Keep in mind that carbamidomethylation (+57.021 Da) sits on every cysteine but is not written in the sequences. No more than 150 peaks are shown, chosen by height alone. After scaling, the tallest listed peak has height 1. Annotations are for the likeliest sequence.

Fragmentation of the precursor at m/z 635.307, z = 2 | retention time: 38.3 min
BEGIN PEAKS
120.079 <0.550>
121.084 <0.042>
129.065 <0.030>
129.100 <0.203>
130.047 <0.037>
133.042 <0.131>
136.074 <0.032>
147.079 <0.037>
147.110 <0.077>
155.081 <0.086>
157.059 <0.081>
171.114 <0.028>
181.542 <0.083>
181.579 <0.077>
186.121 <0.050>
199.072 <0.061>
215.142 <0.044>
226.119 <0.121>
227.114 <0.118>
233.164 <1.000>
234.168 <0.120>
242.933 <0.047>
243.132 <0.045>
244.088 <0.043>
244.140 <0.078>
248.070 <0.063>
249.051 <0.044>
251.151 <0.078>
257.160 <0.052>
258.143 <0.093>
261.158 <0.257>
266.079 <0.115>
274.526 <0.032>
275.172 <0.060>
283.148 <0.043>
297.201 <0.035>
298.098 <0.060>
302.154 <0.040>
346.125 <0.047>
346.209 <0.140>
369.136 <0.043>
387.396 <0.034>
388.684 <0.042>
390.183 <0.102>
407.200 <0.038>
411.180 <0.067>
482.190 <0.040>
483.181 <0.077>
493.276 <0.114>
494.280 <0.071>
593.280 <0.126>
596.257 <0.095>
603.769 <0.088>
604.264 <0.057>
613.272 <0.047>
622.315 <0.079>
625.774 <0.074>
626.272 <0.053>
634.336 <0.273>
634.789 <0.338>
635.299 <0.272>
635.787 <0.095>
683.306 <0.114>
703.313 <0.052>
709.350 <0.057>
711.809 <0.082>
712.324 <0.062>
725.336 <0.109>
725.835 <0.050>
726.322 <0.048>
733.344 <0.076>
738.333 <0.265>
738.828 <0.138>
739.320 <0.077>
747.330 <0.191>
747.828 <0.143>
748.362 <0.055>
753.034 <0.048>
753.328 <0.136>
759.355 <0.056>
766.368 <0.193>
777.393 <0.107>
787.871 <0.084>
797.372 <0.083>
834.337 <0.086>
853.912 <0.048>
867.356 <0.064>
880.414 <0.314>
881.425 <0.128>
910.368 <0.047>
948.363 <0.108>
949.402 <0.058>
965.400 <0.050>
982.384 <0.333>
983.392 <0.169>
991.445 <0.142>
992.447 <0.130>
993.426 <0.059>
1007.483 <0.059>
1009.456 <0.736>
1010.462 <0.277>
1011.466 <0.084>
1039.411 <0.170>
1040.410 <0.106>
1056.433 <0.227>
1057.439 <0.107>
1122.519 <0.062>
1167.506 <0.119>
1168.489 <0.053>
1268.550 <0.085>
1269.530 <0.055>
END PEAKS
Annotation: 120.079 immonium F, 121.084 immonium F 13C, 129.100 y1-H2O, 147.110 y1, 233.164 a2, 234.168 a2 13C, 257.160 y2-H2O, 258.143 y2-NH3, 261.158 b2, 275.172 y2, 346.209 y3, 493.276 y4, 494.280 y4 13C, 622.315 y5, 709.350 y6, 748.362 y7-H2O, 766.368 y7, 880.414 y8, 881.425 y8 13C, 991.445 y9-H2O, 992.447 y9-H2O 13C, 1009.456 y9, 1010.462 y9 13C, 1011.466 y9 13C2, 1122.519 y10
Ranked matches:
1. FIENGSEFAQK - almost certain
PTMs: none
Formula: C57H84N14O19
Share of listed intensity explained: 40%
Cleavages seen: 10 of 10
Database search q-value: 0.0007
Protein: Extracellular glycoprotein lacritin (LACRT, Q9GZZ8)
Location: 116-126
Organism: Homo sapiens
Measured neutral mass: 1268.599 Da
Another precursor seems to contribute: SRYWCNDGKTPGAVNACHLSCS, charge 4, m/z 635.77; its peaks: 244.140 b2, 266.079 y2, 407.200 b3, 593.280 b4, 867.356 b6, 948.363 y8, 982.384 b7, 1268.550 b10

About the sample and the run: The analysed material came from Homo sapiens. Endogenous (native) tear fluid peptides were profiled to characterise circulating O-glycopeptides and how O-glycan proximity affects proteolytic cleavage. Tear fluid from two individual donors and one pooled sample was analysed label-free without enzymatic digestion. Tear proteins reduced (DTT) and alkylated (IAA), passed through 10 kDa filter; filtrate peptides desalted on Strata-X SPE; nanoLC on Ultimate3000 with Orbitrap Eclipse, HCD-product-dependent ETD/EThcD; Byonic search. Experimental condition: material: tear fluid; extract: endogenous peptides (10 kDa filtrate). Which protease was used? None; the peptides were measured undigested. MS/MS on Orbitrap Eclipse, fragmentation by HCD.